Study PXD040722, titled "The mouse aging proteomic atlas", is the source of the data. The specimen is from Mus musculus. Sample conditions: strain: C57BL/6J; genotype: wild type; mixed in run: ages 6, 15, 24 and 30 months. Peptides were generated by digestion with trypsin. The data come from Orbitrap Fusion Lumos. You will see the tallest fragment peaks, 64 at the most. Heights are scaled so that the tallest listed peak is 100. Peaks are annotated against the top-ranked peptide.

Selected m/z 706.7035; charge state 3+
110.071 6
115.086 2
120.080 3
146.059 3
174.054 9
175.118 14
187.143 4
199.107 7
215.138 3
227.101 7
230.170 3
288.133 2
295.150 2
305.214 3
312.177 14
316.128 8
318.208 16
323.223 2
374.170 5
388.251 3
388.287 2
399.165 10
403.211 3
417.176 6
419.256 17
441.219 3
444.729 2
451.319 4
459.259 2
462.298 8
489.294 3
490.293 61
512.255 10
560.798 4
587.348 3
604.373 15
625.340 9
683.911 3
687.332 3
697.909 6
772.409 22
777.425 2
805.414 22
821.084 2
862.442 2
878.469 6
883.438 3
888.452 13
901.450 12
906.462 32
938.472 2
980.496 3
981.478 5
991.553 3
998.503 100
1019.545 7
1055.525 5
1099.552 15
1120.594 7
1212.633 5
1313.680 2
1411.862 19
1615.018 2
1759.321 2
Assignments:
175.118 y1 +R
312.177 y2 +H
441.219 y3 +E
512.255 y4 +A
625.340 y5 +L
772.409 y6 +F
901.450 y7 +E
998.503 y8 +P
1099.552 y9 +T
1212.633 y10 +L
1313.680 y11 +T
419.256 b1 +[TMTpro]-N
490.293 b2 +A
587.348 b3 +P
805.414 b4 +W[Dioxidation]
906.462 b5 +T
1019.545 b6 +L
1120.594 b7 +T
295.150 y2-NH3
883.438 y7-H2O
980.496 y8-H2O
981.478 y8-NH3
888.452 b5-H2O
462.298 a2
878.469 a5
991.553 a6
187.143 internal TL-CO
199.107 internal TP
215.138 internal TL
227.101 internal PE
288.133 internal PW[Dioxidation]-CO
316.128 internal PW[Dioxidation]
374.170 internal PEF
399.165 internal PW[Dioxidation]T-H2O
417.176 internal PW[Dioxidation]T
687.332 internal PEFLAE
110.071 Imm-H
120.080 Imm-F
305.214 tag ion
ID: [TMTpro]-NAPW[Dioxidation]TLTPEFLAEHR, fairly confident, 90%
Elemental formula: C90[13C]7H145N23[15N]2O28 | Monoisotopic mass: 2117.0866 Da | Precursor mass error: +1.0 ppm | Share of listed intensity explained: 80% | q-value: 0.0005 | Protein match: Choline-phosphate cytidylyltransferase A (Pcyt1a, P49586) | Protein positions: 148-162 | Taxon: Mus musculus | Measured neutral mass: 2117.089 Da | Order taken from the database: none